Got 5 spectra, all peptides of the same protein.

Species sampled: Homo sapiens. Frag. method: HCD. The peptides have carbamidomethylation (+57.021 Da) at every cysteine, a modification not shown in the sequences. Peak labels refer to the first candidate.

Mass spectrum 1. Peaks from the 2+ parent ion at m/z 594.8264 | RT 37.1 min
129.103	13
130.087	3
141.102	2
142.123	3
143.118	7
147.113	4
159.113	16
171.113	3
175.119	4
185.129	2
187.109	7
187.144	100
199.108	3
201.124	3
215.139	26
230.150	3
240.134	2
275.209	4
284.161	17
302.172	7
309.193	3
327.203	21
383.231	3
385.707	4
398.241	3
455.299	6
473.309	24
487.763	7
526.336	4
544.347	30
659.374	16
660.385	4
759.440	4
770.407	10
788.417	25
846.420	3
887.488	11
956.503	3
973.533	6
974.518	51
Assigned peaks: y1 147.113, y2 275.209, y4 473.309, y5 544.347, y6 659.374, y7 788.417, y8 887.488, y9 974.518, y9^2 487.763, b2 215.139, b3 302.172, y1-H2O 129.103, y1-NH3 130.087, y4-H2O 455.299, y5-H2O 526.336, y7-H2O 770.407, y7-H2O^2 385.707, y9-H2O 956.503, b3-H2O 284.161, b4-H2O 383.231, a2 187.144, internal SV-CO 159.113, internal PT-CO 171.113, internal SV 187.109, internal PT 199.108, internal LS 201.124, internal TK 230.150, internal PTK-H2O 309.193, internal PTK 327.203, internal APTK 398.241
Likeliest peptide: TLSVQ[+0.9840]DAPTKK, 99%

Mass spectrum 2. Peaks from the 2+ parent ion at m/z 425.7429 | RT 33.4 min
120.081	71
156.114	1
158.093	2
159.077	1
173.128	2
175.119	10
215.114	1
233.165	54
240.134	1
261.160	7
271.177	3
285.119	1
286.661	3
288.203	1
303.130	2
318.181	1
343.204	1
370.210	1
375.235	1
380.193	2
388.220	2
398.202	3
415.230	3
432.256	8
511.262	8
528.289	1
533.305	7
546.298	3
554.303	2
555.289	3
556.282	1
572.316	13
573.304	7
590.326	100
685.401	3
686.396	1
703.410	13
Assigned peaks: y1 175.119, y2 288.203, y3 375.235, y4 432.256, y5 533.305, y6 590.326, y7 703.410, b2 261.160, b3 318.181, y1-NH3 158.093, y2-NH3 271.177, y4-NH3 415.230, y6-H2O 572.316, y6-NH3 573.304, y6-H2O^2 286.661, y7-H2O 685.401, y7-H2O^2 343.204, a2 233.165, internal GT 159.077, internal GTGS 303.130, imm. F 120.081
Likeliest peptide: FLGTGSIR, 99%

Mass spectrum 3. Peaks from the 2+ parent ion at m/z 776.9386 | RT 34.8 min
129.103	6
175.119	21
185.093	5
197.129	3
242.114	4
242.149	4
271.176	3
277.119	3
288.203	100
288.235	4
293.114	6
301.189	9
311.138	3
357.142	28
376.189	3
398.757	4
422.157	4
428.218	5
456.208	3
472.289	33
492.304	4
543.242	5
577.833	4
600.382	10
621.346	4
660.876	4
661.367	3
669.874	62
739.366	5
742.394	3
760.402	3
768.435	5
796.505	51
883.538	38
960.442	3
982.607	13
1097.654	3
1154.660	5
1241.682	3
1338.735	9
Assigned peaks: y1 175.119, y4 472.289, y5 600.382, y7 796.505, y7^2 398.757, y8 883.538, y9 982.607, y11 1154.660, y11^2 577.833, y12 1241.682, y12^2 621.346, y13 1338.735, y13^2 669.874, y13-H2O^2 660.876, y13-NH3^2 661.367, b2-H2O 197.129, b8-H2O 739.366, precursor-NH3^2 768.435, internal PS 185.093, internal PSG 242.114, internal PSGD 357.142, internal PSGDV 456.208, internal PSGDVS 543.242
Likeliest peptide: LTPSGDVSPVKPLSR, 99%

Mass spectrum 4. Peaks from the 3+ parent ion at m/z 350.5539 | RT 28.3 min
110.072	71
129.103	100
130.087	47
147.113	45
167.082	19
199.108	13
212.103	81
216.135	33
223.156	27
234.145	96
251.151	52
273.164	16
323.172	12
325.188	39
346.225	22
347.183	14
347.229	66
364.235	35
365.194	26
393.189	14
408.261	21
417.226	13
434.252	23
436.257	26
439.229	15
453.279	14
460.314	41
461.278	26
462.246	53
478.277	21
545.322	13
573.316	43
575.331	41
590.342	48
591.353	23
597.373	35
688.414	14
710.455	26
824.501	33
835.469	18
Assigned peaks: y1 147.113, y2 234.145, y3 347.229, y4 460.314, y5 597.373, y6 710.455, y7 824.501, y8^2 461.278, b4 453.279, b5 590.342, y1-H2O 129.103, y1-NH3 130.087, y2-H2O 216.135, b3-NH3 323.172, b4-NH3 436.257, b5-NH3 573.316, internal PN 212.103, internal LH-CO 223.156, internal LH 251.151, internal PNL 325.188, internal LHI 364.235, internal NLH 365.194, internal PNLH 462.246, internal NLHI 478.277, internal PNLHI 575.331, internal PNLHIL 688.414, imm. H 110.072
Likeliest peptide: KPNLHILSK, 99%

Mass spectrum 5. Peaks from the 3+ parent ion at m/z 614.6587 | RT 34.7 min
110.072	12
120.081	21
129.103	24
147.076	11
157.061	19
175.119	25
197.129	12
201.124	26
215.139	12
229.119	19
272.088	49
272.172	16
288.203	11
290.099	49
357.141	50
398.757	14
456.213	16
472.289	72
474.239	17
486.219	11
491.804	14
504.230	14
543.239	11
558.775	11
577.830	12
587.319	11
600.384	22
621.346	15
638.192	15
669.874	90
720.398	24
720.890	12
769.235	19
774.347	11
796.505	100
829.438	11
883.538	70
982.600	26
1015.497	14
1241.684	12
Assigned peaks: y1 175.119, y4 472.289, y5 600.384, y7 796.505, y7^2 398.757, y8 883.538, y9 982.600, y9^2 491.804, y11^2 577.830, y12 1241.684, y12^2 621.346, y13^2 669.874, y14^2 720.398, b3 290.099, b5 504.230, b2-H2O 157.061, b3-H2O 272.088, b5-H2O 486.219, a2 147.076, internal PV 197.129, internal LS 201.124, internal LT 215.139, internal DL 229.119, internal PSGD 357.141, internal PSGDV 456.213, internal PSGDVS 543.239
Likeliest peptide: SSDLTPSGDVSPVKPLSR, 99%

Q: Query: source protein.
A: Microprocessor complex subunit DGCR8 (DGCR8, Q8WYQ5).

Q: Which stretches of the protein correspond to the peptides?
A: FLGTGSIR (334-341), SSDLTPSGDVSPVKPLSR (367-384), LTPSGDVSPVKPLSR (370-384), TLSVQDAPTKK (491-501), KPNLHILSK (726-734).

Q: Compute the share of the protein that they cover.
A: 46 of 773 amino acid residues (6%).